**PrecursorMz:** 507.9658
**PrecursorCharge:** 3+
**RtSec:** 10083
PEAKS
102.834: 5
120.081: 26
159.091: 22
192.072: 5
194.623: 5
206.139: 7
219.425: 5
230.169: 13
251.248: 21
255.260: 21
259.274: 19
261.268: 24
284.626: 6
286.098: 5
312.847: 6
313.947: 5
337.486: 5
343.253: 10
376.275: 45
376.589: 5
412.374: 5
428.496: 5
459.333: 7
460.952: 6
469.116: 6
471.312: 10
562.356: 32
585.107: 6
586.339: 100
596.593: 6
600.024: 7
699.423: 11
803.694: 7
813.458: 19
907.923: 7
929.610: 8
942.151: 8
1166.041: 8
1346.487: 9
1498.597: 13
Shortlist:
#1 [TMT6plex]-LQDINFWK[TMT6plex]: 0.99
Explained intensity: 53%; From protein: Tektin (MGAL_10B089700, A0A8B6FPY5); Residues: 109-116; Species: Mytilus galloprovincialis; Observed mass: 1520.876 Da; Order not fixed by the main ion series: none
Identified fragments:
120.081  imm(F)
159.091  imm(W)
230.169  intact tag
343.253  b1
376.275  y1
471.312  b2
562.356  y2
586.339  b3
699.423  b4
813.458  b5

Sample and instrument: The material is from Mytilus galloprovincialis. Sample conditions: run type: fraction series; material: gills; mixed conditions: control, solvent control (acetone) and TDCPP 10 µg/L at 7 and 28 days; extract: high pH reversed-phase peptide fraction; fraction: fraction 7. Protein digestion was performed with trypsin. Source instrument: LTQ Orbitrap Elite.